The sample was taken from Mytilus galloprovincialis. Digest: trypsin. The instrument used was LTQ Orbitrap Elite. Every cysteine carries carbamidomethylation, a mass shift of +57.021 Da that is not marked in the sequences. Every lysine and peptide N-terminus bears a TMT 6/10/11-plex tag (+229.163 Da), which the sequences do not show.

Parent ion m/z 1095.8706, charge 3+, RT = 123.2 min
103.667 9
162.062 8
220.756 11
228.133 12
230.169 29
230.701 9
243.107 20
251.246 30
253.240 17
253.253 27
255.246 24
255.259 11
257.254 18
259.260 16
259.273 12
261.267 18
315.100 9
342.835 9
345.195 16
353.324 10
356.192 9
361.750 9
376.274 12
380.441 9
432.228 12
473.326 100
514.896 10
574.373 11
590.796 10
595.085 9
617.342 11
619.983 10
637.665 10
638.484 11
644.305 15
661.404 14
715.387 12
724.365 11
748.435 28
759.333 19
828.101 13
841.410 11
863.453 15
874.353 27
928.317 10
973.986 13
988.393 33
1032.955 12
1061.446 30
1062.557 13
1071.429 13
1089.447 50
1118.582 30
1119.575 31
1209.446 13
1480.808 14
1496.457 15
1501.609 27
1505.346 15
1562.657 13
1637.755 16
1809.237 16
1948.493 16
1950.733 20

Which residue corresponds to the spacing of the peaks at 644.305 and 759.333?
A gap of 115.028 fits aspartate (D), residue mass 115.027.

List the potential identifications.
DSPDDDNTPSNNVQNIIVGPTDSSTPK
Confidence in the match: 99%

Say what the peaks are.
473.326 [y2]; 1089.447 [b8]; 988.393 [b7]; 1119.575 [y9 isotope]; 1061.446 [a8]; 1118.582 [y9]; 230.169 [whole tag]; 748.435 [y5]; 874.353 [b6]; 1501.609 [b12]; 759.333 [b5]; 345.195 [b1]; 644.305 [b4]; 661.404 [y4]; 1071.429 [b8-H2O]; 376.274 [y1]; 432.228 [b2]; 574.373 [y3]; 356.192 [int(QNI)]

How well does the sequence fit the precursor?
Referenced to the computed m/z of 1095.8756, the error is -4.6 ppm.